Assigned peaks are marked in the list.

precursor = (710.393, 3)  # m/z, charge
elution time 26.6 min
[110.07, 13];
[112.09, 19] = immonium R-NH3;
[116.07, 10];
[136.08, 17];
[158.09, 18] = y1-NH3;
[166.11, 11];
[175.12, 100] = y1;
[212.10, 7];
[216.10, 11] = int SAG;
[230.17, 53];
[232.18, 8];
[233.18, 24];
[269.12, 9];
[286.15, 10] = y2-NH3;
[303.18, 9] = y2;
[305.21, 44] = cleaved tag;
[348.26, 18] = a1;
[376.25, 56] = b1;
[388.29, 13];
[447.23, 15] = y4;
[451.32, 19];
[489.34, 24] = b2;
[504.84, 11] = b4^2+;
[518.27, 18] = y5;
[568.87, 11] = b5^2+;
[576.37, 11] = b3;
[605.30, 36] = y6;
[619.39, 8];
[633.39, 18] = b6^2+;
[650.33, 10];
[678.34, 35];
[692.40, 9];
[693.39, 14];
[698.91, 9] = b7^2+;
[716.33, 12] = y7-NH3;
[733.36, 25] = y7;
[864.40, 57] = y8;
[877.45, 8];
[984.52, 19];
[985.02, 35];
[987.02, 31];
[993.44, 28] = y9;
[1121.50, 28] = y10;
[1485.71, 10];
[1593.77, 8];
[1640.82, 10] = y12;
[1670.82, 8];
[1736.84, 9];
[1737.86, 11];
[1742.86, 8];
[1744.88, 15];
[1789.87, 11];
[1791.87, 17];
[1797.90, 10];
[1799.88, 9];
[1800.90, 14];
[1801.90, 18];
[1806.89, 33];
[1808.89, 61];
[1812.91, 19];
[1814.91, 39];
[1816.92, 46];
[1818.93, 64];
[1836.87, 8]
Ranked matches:
1. (+304.21)-ALSK(+304.21)QEMQSAGSQR (prob. 99%)
Chemical formula: C76[13C]14H155N23[15N]4O29S; Backbone bonds with an ion: 12 of 13; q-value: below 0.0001; Neutral mass: 2128.157 Da; Order not fixed by the main ion series: G11-S12

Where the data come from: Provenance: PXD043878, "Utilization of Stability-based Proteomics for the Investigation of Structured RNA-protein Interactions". The specimen is from Homo sapiens. The sample: strain: LNCaP; material: nuclear lysate. The enzyme used for digestion was trypsin. Instrument: Orbitrap Exploris 480 (fragmentation by HCD).